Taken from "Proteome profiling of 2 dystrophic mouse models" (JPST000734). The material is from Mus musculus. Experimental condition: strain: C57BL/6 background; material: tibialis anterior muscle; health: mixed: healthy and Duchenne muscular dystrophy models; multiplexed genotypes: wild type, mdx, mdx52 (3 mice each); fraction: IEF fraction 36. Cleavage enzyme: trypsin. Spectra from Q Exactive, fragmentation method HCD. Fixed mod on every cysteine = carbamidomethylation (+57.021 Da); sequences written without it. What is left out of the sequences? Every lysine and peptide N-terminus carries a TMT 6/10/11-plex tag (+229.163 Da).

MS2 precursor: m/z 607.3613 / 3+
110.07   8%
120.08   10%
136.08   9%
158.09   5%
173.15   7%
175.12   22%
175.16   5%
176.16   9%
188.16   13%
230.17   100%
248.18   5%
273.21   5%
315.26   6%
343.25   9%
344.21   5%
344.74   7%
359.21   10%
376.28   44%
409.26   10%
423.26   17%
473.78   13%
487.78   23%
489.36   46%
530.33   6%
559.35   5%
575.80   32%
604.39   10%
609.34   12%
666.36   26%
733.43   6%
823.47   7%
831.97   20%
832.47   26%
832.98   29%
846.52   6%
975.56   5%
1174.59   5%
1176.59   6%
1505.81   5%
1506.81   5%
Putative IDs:
  EKEELEDLK - 99%
Calculated monoisotopic mass: 1819.0547 Da | Error: +4.0 ppm | Explained intensity: 49% | Cleavages seen: 7 of 8 | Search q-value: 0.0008 | Source protein: A-kinase anchor protein 9 (Akap9, Q70FJ1) | Order not fixed by the main ion series: K2-E3
Interpreted peaks: 230.17 whole tag, 359.21 b1, 376.28 y1, 423.26 b3(2+), 487.78 b4(2+), 489.36 y2, 604.39 y3, 666.36 b7(2+), 733.43 y4, 846.52 y5, 975.56 y6